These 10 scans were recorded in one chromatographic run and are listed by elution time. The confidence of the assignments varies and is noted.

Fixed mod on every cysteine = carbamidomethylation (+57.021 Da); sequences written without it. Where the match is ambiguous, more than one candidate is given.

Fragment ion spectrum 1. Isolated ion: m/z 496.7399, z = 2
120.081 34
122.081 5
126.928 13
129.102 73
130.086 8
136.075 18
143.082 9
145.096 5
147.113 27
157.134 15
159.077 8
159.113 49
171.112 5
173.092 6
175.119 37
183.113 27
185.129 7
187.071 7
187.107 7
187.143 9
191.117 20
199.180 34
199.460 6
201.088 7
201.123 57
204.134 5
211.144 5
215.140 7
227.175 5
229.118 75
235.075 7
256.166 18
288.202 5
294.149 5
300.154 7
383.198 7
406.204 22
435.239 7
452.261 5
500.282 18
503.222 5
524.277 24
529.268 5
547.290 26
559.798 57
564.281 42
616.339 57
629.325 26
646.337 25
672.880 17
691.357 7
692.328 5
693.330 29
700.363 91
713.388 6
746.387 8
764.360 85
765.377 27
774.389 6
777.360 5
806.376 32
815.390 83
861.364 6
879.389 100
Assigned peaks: y1 (175.119); y2 (288.202); y3 (435.239); y4 (564.281); y5 (693.330); y6 (764.360); y7 (879.389); b2 (229.118); b3 (300.154); y4-CH4SO (500.282); y5-CH4SO (629.325); y6-CH4SO (700.363); y7-CH4SO (815.390); a2 (201.123)
Matches:
#1 IDAEEM[+15.9949]IR - 50%
#2 LDAEEM[+15.9949]LR - 50%

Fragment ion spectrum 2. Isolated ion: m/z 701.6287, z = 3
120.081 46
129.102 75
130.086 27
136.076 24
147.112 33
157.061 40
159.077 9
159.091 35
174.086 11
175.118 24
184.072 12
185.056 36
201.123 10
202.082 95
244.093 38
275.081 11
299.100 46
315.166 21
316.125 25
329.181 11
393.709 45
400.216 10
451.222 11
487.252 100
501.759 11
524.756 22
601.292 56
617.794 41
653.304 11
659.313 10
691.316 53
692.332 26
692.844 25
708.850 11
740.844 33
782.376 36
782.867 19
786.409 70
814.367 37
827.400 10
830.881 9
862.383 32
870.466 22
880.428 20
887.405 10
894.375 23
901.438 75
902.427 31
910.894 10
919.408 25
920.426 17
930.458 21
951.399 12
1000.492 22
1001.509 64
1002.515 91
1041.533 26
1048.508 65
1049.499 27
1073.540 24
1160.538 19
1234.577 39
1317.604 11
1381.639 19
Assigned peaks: y1 (147.112); y4 (487.252); y5 (601.292); y7 (786.409); y7^2 (393.709); y8 (901.438); y8^2 (451.222); y9 (1048.508); y9^2 (524.756); y10 (1234.577); y10^2 (617.794); y11 (1381.639); y11^2 (691.316); y12^2 (740.844); y13^2 (814.367); y14^2 (894.375); y15^2 (951.399); b2 (202.082); b3 (316.125); y1-H2O (129.102); y1-NH3 (130.086); y11-CH4SO^2 (659.313); y12-CH4SO^2 (708.850); y14-CH4SO^2 (862.383); y15-CH4SO^2 (919.408); b2-H2O (184.072); b2-NH3 (185.056); b3-NH3 (299.100); a2 (174.086); int(NE) (244.093); int(NC) (275.081); imm F (120.081); imm W (159.091)
Matches:
#1 SNNCM[+15.9949]VM[+15.9949]WFDGKNPNEK - 99%
PTMs: oxidation on M5 and oxidation on M7; Precursor error: -0.6 ppm; Backbone bonds with an ion: 12 of 16; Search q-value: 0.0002; Order not fixed by the main ion series: S1-N2, G11-K12, P14-E16

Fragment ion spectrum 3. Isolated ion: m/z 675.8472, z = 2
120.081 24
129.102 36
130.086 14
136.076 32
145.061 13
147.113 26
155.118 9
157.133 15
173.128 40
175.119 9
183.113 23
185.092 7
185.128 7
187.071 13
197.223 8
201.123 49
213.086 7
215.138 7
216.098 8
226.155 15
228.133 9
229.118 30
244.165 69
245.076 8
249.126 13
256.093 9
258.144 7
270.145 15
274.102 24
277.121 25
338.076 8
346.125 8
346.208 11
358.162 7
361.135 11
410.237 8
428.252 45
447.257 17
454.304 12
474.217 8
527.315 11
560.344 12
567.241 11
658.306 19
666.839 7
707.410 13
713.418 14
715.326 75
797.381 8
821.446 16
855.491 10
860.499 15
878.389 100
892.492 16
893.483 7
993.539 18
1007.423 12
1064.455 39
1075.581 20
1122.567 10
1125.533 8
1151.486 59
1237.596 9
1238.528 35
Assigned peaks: y1 (147.113); y3 (346.208); y4 (447.257); y5 (560.344); y6 (707.410); y7 (821.446); y8 (892.492); y9 (993.539); y10 (1122.567); y11 (1237.596); b2 (229.118); b3 (358.162); y1-H2O (129.102); y1-NH3 (130.086); y2-NH3 (258.144); a2 (201.123); precursor-H2O^2 (666.839); int(DET) (346.125); imm F (120.081)
Matches:
#1 LDETANFLTAQK - 99%
PTMs: none; Precursor error: -2.1 ppm; Backbone bonds with an ion: 10 of 11; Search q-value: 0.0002; Order not fixed by the main ion series: A10-Q11

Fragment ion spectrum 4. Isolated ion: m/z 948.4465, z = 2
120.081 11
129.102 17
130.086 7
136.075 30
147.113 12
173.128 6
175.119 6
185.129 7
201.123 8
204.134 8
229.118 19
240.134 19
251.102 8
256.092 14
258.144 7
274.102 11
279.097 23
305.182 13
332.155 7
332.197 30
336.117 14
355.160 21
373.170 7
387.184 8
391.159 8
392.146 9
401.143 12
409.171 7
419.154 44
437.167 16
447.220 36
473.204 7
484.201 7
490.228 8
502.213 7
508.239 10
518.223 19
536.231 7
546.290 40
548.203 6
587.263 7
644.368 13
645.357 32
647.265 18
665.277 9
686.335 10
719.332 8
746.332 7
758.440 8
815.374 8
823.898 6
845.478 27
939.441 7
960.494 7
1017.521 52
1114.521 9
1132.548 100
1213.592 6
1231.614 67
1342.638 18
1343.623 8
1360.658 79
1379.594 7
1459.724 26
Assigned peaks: y1 (147.113); y4 (447.220); y5 (546.290); y6 (645.357); y7 (758.440); y8 (845.478); y9 (960.494); y10 (1017.521); y11 (1132.548); y12 (1231.614); y13 (1360.658); y14 (1459.724); b2 (279.097); b3 (336.117); b4 (437.167); b5 (536.231); b6 (665.277); y1-H2O (129.102); y1-NH3 (130.086); y2-NH3 (258.144); y13-H2O (1342.638); y13-NH3 (1343.623); b4-H2O (419.154); b5-H2O (518.223); b6-H2O (647.265); b7-H2O (746.332); a2 (251.102); a4 (409.171); a5 (508.239); precursor-H2O^2 (939.441); int(TV-CO) (173.128); int(TV) (201.123); int(VE) (229.118); int(DGT-H2O) (256.092); int(DGT) (274.102); int(DGTV) (373.170); int(GTVE) (387.184); imm Y (136.075)
Matches:
#1 YDGTVEVDGDSLVVDGQK - 99%
PTMs: none; Precursor error: -0.6 ppm; Backbone bonds with an ion: 14 of 17; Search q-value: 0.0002; Order not fixed by the main ion series: Y1-D2, D15-Q17

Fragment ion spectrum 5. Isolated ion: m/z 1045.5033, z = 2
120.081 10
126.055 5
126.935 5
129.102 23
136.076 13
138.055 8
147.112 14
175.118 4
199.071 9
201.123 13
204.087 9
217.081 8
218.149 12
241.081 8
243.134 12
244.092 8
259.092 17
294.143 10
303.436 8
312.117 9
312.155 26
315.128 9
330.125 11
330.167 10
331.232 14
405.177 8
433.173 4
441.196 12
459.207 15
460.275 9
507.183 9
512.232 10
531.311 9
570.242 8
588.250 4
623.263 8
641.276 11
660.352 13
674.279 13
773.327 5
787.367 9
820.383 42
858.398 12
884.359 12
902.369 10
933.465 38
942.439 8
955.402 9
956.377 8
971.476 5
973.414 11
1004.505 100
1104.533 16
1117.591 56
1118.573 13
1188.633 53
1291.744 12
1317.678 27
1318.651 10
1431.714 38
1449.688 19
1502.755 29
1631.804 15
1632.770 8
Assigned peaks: y1 (147.112); y2 (218.149); y3 (331.232); y4 (460.275); y5 (531.311); y6 (660.352); y7 (820.383); y8 (933.465); y9 (1004.505); y10 (1117.591); y11 (1188.633); y12 (1317.678); y13 (1431.714); y14 (1502.755); y15 (1631.804); b2 (217.081); b3 (330.167); b4 (459.207); b5 (588.250); b7 (773.327); b8 (902.369); b9 (973.414); y1-H2O (129.102); y2-NH3 (201.123); b2-H2O (199.071); b3-H2O (312.155); b4-H2O (441.196); b5-H2O (570.242); b6-H2O (641.276); b8-H2O (884.359); b9-H2O (955.402); b9-NH3 (956.377); int(EE-H2O) (241.081); int(IE) (243.134); int(NE) (244.092); int(EE) (259.092); int(EAN) (315.128)
Matches:
#1 ESIEEANEAIALCEAELAK - 99%
PTMs: only the fixed ones; Precursor error: +1.7 ppm; Backbone bonds with an ion: 17 of 18; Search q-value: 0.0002; Order not fixed by the main ion series: E1-S2

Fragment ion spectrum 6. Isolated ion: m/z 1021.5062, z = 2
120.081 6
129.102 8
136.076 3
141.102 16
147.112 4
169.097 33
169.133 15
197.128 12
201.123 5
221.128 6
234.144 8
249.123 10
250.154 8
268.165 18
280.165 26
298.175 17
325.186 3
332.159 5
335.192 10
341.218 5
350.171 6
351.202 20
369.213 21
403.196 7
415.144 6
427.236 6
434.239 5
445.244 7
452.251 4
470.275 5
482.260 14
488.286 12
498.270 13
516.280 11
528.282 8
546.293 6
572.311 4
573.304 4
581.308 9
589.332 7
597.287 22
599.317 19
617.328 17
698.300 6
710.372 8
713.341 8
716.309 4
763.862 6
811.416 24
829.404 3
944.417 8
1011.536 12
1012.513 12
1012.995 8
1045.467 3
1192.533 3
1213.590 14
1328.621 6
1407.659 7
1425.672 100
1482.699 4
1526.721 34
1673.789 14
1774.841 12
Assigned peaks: y1 (147.112); y2 (234.144); y3 (335.192); y4 (482.260); y5 (597.287); y6 (710.372); y7 (811.416); y9 (1011.536); y11 (1213.590); y12 (1328.621); y13 (1425.672); y13^2 (713.341); y14 (1526.721); y14^2 (763.862); y15 (1673.789); y16 (1774.841); b2 (169.097); b3 (268.165); b4 (369.213); b5 (516.280); b6 (617.328); b8 (829.404); y1-H2O (129.102); y13-H2O (1407.659); b3-H2O (250.154); b4-H2O (351.202); b5-H2O (498.270); b6-H2O (599.317); a2 (141.102); a4 (341.218); a5 (488.286); a6 (589.332); precursor-NH3^2 (1012.995); int(PV-CO) (169.133); int(PV) (197.128); int(VT) (201.123); int(TF-CO) (221.128); int(TF) (249.123); int(PVT-H2O) (280.165); int(PVT) (298.175); int(TFT-H2O) (332.159); int(TFT) (350.171); int(PDSD) (415.144); int(PVTF) (445.244); int(PVTFT) (546.293); imm F (120.081)
Matches:
#1 APVTFTPDSDSITIDFTSK - 99%
PTMs: none; Precursor error: +4.2 ppm; Backbone bonds with an ion: 15 of 18; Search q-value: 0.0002; Order not fixed by the main ion series: A1-P2, S9-D10, S11-I12

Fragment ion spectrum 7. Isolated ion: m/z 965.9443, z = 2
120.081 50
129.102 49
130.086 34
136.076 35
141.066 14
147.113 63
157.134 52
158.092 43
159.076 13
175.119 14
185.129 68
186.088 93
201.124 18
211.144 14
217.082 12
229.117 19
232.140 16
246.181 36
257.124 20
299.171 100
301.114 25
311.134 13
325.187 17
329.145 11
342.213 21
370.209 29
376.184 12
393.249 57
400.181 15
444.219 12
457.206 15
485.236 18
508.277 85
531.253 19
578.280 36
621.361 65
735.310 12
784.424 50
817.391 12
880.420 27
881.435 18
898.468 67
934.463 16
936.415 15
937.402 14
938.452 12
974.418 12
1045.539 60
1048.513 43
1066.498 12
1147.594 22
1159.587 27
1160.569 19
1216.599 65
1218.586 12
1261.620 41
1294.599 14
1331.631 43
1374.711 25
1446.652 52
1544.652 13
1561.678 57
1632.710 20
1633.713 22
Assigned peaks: y1 (147.113); y2 (246.181); y3 (393.249); y4 (508.277); y5 (621.361); y6 (784.424); y7 (898.468); y8 (1045.539); y9 (1159.587); y10 (1216.599); y11 (1331.631); y12 (1446.652); y13 (1561.678); y14 (1632.710); b2 (185.129); b3 (299.171); b4 (370.209); b5 (485.236); y1-H2O (129.102); y1-NH3 (130.086); y7-NH3 (881.435); y13-NH3 (1544.652); a2 (157.134); a4 (342.213); int(AN-CO) (158.092); int(AN) (186.088); int(LD-CO) (201.124); int(LD) (229.117); int(ANA) (257.124); int(NAD) (301.114); int(LDF) (376.184); imm F (120.081); imm Y (136.076); y14 iso1 (1633.713)
Matches:
#1 LANADDDGNFNYLDFVK - 99%
PTMs: none; Precursor error: -0.2 ppm; Backbone bonds with an ion: 15 of 16; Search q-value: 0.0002; Order not fixed by the main ion series: L1-A2

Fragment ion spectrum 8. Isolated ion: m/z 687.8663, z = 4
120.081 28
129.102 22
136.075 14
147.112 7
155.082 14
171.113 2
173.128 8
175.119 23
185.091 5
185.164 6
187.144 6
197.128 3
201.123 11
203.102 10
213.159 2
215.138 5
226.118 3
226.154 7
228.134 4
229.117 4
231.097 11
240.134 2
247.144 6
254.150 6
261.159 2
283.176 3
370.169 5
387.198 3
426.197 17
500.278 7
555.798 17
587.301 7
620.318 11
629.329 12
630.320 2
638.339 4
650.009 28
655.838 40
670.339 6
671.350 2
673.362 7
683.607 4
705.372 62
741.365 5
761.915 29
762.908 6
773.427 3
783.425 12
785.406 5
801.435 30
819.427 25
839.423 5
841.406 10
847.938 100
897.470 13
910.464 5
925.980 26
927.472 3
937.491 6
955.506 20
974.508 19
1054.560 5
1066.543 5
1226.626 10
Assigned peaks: y1 (175.119); y3 (387.198); y4 (500.278); y5 (629.329); y7 (841.406); y9^2 (555.798); y10^2 (620.318); y11^2 (655.838); y12^2 (705.372); y13^2 (761.915); y14^2 (819.427); y15^2 (847.938); y16^2 (897.470); y17^2 (925.980); y18^2 (974.508); y18^3 (650.009); b2 (231.097); b5 (587.301); b7 (801.435); b9 (955.506); b12 (1226.626); y3-NH3 (370.169); y15-NH3^2 (839.423); b6-H2O (670.339); b7-H2O (783.425); b9-H2O (937.491); a2 (203.102); precursor-NH3^4 (683.607); int(PG) (155.082); int(VA) (171.113); int(VT-CO) (173.128); int(IV-CO) (185.164); int(TL-CO) (187.144); int(TL-H2O) (197.128); int(VT) (201.123); int(IV) (213.159); int(TL) (215.138); int(DI) (229.117); int(PGV) (254.150); int(PGVGD) (426.197)
Matches:
#1 TEEKVTLPGVGDIVAELRPDELPDR - 99%
PTMs: none; Precursor error: +0.7 ppm; Backbone bonds with an ion: 17 of 24; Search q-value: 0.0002; Order not fixed by the main ion series: T1-E2, E3-V5, T6-L7, L17-R18, P19-D20, P23-D24

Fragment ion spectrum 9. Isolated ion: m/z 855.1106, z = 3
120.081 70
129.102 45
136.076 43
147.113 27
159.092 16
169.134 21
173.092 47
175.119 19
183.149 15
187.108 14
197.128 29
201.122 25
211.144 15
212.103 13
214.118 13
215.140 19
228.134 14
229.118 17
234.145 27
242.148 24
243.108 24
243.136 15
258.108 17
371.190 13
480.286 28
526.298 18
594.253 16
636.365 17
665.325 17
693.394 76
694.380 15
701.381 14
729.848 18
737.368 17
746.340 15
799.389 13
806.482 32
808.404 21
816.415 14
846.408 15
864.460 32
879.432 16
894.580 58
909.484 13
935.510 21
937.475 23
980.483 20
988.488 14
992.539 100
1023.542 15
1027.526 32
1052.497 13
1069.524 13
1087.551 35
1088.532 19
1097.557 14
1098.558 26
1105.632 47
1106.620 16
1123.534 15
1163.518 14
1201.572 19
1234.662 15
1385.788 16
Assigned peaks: y1 (147.113); y2 (234.145); y4 (480.286); y6 (636.365); y7 (693.394); y8 (806.482); y9 (935.510); y10 (992.539); y11 (1105.632); y12 (1234.662); y17^2 (909.484); y19^2 (1023.542); b3 (242.148); b4 (371.190); b7 (746.340); b9 (988.488); b10 (1087.551); b11 (1201.572); b12^2 (665.325); b13^2 (729.848); b16^2 (879.432); y1-H2O (129.102); y20-NH3^2 (1088.532); b10-H2O (1069.524); int(VS) (187.108); int(EV-CO) (201.122); int(VN) (214.118); int(IE-CO) (215.140); int(IGG) (228.134); int(EV) (229.118); int(NQ) (243.108); int(IE) (243.136); int(QE) (258.108); imm F (120.081)
Matches:
#1 GAIEM[+15.9949]EVNKVNQELGEIGGVFVSK - 99%
PTMs: oxidation on M5; Precursor error: +3.9 ppm; Backbone bonds with an ion: 17 of 23; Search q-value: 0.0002; Order not fixed by the main ion series: G1-I3, E6-V7, N8-K9, G19-V20, F21-V22

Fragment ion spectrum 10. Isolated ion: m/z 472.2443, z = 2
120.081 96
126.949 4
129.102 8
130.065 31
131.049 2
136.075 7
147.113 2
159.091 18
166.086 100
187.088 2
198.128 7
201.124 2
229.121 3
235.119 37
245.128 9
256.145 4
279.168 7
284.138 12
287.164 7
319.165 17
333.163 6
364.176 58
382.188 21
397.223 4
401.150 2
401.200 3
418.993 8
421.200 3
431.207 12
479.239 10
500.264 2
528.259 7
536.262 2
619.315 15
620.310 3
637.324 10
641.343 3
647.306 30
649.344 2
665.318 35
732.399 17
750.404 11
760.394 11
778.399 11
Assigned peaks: y1 (166.086); y2 (279.168); b2 (235.119); b3 (382.188); b4 (479.239); b5 (665.318); b5^2 (333.163); b6 (778.399); b3-H2O (364.176); b5-H2O (647.306); b6-H2O (760.394); a5 (637.324); a6 (750.404); int(PF) (245.128); int(PW-CO) (256.145); int(PW) (284.138); int(PWL) (397.223); int(FPW) (431.207); int(PFPW) (528.259); int(PFPWL) (641.343); imm F (120.081); imm W (159.091)
Matches:
#1 HPFPWLF - 98%
PTMs: none; Precursor error: -1.2 ppm; Backbone bonds with an ion: 5 of 6; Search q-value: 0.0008; Order not fixed by the main ion series: H1-P2

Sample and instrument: The peptides come from proteins digested with trypsin. Which fragmentation method? HCD.